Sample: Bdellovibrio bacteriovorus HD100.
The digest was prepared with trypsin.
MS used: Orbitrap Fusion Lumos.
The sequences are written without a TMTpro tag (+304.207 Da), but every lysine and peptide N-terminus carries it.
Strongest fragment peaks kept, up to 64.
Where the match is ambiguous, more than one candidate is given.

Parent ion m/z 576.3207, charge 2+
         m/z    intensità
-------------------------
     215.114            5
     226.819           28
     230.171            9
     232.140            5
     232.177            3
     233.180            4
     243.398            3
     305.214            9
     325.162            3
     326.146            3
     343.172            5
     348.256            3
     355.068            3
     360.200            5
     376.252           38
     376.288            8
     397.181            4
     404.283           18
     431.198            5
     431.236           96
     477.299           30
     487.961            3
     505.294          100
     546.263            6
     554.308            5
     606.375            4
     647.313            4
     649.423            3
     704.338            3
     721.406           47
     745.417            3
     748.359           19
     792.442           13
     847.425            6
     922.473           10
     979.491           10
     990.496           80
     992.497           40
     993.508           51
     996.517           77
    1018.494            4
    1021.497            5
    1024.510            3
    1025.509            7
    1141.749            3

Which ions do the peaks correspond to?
{"y2 +GR": 232.140, "y3 +Q": 360.200, "y4 +A": 431.236, "y5 +D": 546.263, "y6 +T": 647.313, "y7 +T": 748.359, "b1 +V": 404.283, "b3 +TT": 606.375, "b4 +D": 721.406, "b5 +A": 792.442, "y2-NH3": 215.114, "y3-NH3": 343.172, "a1": 376.288, "cleaved tag": 305.214}

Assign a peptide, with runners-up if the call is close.
VTTDAQGR
Posterior probability: 99%

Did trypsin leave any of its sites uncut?
No missed sites.

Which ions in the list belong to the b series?
b1, b3, b4 and b5.

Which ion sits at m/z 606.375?
m/z 606.375 = b3; the first 3 residues (VTT), charge 1+.